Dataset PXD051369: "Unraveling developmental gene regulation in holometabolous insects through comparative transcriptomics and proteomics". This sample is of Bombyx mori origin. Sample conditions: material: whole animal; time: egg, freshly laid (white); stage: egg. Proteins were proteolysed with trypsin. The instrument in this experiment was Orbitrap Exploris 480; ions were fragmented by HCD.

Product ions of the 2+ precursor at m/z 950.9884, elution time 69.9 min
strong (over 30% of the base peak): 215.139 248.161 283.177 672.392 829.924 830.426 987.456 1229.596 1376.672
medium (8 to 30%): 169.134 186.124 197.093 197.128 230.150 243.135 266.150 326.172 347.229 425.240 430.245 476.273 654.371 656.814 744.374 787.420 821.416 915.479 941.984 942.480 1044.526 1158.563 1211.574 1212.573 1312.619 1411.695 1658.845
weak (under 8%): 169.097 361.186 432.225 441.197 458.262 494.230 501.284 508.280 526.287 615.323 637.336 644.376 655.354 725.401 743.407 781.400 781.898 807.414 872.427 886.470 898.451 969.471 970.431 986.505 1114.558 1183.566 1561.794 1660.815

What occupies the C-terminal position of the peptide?
It is lysine (K).

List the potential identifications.
ELPK[+57.0215]FANEQDPVEVTK, probability 0.90

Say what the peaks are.
y2 (248.161) | y3 (347.229) | y4 (476.273) | y6 (672.392) | y7 (787.420) | y8 (915.479) | y9 (1044.526) | y10 (1158.563) | y12 (1376.672) | y13 (1561.794) | y13++ (781.400) | y14 (1658.845) | y14++ (829.924) | y15++ (886.470) | b2 (243.135) | b6 (743.407) | b8 (986.505) | b9 (1114.558) | b10 (1229.596) | y2-H2O (230.150) | y4-H2O (458.262) | y8-NH3 (898.451) | y14-NH3++ (821.416) | b4-NH3 (508.280) | b5-H2O (654.371) | b5-NH3 (655.354) | b6-H2O (725.401) | b8-NH3 (969.471) | b10-H2O (1211.574) | a2 (215.139) | precursor-H2O++ (941.984) | precursor-NH3++ (942.480) | int. PV-CO (169.134) | int. PV (197.128) | int. PK[+57.0215] (283.177) | int. PVE (326.172) | int. PVEV (425.240) | int. PK[+57.0215]F (430.245) | int. DPVE (441.197) | int. PK[+57.0215]FA (501.284) | int. PVEVT (526.287) | int. PK[+57.0215]FAN (615.323) | int. PK[+57.0215]FANE (744.374) | y13++ isotope (781.898) | y14++ isotope (830.426) | b10-H2O isotope (1212.573)

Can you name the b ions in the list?
b2, b6, b8, b9 and b10.